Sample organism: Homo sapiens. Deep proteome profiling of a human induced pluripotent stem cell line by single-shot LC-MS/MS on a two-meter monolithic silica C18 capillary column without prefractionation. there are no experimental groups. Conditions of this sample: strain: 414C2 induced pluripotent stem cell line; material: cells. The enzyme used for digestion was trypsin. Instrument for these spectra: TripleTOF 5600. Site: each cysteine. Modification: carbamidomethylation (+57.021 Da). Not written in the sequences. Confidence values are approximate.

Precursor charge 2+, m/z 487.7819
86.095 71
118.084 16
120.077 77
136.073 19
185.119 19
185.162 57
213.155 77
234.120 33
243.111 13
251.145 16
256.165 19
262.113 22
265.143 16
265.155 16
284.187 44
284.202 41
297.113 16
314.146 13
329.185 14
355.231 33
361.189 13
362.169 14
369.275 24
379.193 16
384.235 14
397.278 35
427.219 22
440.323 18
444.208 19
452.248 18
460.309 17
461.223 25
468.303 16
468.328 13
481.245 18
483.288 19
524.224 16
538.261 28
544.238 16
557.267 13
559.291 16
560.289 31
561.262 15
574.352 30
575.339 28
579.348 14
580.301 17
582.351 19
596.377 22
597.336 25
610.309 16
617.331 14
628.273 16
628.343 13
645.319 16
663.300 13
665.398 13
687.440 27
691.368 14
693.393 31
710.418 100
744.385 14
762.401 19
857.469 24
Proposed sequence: VLAIAQNFV, high, 99%
Mods: none; Calculated mass: 973.5597 Da; Mass error: -10.7 ppm; Share of listed intensity explained: 32%; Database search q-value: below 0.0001; Protein match: Large ribosomal subunit protein uL14m (MRPL14, Q6P1L8); Position in protein: 137-145; Taxon: Homo sapiens; Neutral mass: 973.549 Da
Fragment annotation: 710.42 is b7, 86.10 is imm L/I, 185.16 is a2, 284.20 is b3, 397.28 is b4, 693.39 is b7-17, 596.38 is b6, 256.17 is internal AIA, 762.40 is y7, 265.16 is y2, 379.19 is y3, 561.26 is y5-17, 579.35 is b6-17, 362.17 is y3-17, 691.37 is y6, 314.15 is internal AQN